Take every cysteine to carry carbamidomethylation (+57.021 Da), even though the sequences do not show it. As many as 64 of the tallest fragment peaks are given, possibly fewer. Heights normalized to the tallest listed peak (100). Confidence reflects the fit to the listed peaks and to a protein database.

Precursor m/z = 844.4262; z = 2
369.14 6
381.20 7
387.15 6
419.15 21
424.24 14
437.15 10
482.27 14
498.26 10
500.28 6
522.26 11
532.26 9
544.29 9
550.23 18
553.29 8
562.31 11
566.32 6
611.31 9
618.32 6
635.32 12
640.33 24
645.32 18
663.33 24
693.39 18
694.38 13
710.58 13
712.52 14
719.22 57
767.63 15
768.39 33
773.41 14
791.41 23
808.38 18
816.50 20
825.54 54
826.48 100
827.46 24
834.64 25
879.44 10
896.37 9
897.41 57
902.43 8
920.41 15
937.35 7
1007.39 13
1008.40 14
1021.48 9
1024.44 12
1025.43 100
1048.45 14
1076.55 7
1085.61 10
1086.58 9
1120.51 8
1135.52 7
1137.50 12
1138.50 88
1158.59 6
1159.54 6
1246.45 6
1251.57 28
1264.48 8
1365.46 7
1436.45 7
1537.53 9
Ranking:
1. YSWLLQEQSETATK[+4.0251] [confident, 99%]
Modifications: a SILAC label on K14
Precursor mass error: -1.4 ppm
Intensity explained: 56%
Source protein: Interferon-induced GTP-binding protein Mx2 (MX2, P20592)
Residues: 675-688
Protein's organism: Homo sapiens
Measured neutral mass: 1686.838 Da
Residues whose order the peaks leave open: Y1-S2, A12-K14
Fragment matches: 419.15 b_3-H2O, 424.24 y_4, 437.15 b_3, 522.26 a_4, 532.26 b_4-H2O, 550.23 b_4, 553.29 y_5, 635.32 a_5, 640.33 y_6, 645.32 b_5-H2O, 663.33 b_5, 719.22 y_12²⁺, 768.39 y_7, 773.41 b_6-H2O, 791.41 b_6, 879.44 y_8-H2O, 897.41 y_8, 902.43 b_7-H2O, 920.41 b_7, 1008.40 y_9-NH3, 1025.43 y_9, 1048.45 b_8, 1120.51 y_10-H2O, 1135.52 b_9, 1138.50 y_10, 1246.45 b_10-H2O, 1251.57 y_11, 1264.48 b_10, 1365.46 b_11

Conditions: The sample originates from Homo sapiens. The study searches for cellular proteins that bind the interferon-induced antiviral protein MX2 in human 293T cells. Tagged MX2, MX1, the MX2 R11-13A mutant, GFP or GFP fused to the MX2 amino-terminal domain, or empty vector were over-expressed in cells labelled by 3-plex SILAC, affinity purified, pooled and compared by binding protein ratios. Sample conditions: strain: 293T; material: cell lysate; extract: streptavidin affinity purification. Digestion of the proteins employed trypsin. Mass spectrometer: LTQ Orbitrap Velos. Fragments were measured at unit resolution, so match them within 0.5 m/z.